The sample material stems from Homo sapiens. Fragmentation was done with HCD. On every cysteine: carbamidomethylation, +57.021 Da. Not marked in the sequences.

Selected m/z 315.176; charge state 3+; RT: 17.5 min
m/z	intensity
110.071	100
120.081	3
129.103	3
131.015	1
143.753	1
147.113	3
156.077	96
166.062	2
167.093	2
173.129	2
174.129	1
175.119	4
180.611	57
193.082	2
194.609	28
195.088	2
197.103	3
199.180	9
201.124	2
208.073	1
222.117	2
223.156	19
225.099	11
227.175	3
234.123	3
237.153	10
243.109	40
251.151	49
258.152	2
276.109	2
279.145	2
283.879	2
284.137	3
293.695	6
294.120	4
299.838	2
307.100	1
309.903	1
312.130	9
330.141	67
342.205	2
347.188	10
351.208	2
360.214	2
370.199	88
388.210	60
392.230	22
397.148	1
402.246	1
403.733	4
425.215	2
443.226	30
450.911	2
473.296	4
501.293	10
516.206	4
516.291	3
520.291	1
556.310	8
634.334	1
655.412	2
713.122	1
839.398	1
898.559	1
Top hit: HLHLISSH - 99%
Chemical formula: C42H66N14O11
Explained intensity: 80%
Bond coverage: 7 of 7
From protein: Tubulin-specific chaperone D (TBCD, Q9BTW9)
Order not shown by the fragments: none
Peak annotations: 156.077 y1 +H | 243.109 y2 +S | 330.141 y3 +S | 443.226 y4 +I | 222.117 y4(2+) | 556.310 y5 +L | 347.188 y6(2+) +H | 403.733 y7(2+) +L | 251.151 b2 +HL | 388.210 b3 +H | 194.609 b3(2+) | 501.293 b4 +L | 351.208 b6(2+) +IS | 225.099 y2-18 | 312.130 y3-18 | 425.215 y4-18 | 370.199 b3-18 | 342.205 b6-18(2+) | 223.156 a2 | 360.214 a3 | 473.296 a4 | 173.129 internal IS-28 | 199.180 internal LI-28 | 201.124 internal IS | 227.175 internal LI | 110.071 imm H